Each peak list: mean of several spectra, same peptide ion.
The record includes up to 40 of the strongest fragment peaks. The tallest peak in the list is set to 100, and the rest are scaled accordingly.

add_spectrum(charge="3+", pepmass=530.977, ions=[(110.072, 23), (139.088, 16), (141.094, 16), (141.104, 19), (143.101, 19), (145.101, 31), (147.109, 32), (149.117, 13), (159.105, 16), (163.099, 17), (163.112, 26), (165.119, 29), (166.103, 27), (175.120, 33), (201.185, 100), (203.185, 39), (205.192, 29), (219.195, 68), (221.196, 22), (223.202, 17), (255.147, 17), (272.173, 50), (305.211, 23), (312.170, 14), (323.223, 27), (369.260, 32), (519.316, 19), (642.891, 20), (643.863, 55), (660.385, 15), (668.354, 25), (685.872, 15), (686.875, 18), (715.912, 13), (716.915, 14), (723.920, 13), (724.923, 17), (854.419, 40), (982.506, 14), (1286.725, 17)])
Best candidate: (itraq8)-K(itraq8)GEGGPQGPR
Confidence: 99%
Also possible: n/a
PTMs: an iTRAQ 8-plex tag on the N-terminus and an iTRAQ 8-plex tag on K1
Cleavages seen: 5 of 9
Peak identities: 175.120 [y1]; 255.147 [y2-NH3]; 272.173 [y2]; 305.211 [tag ion]; 312.170 [y3-NH3]; 369.260 [b1++]; 519.316 [b5++]; 660.385 [b8++]; 668.354 [y7]; 854.419 [y9]

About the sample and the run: Sample source (organism): Escherichia coli. Which fragmentation method? HCD.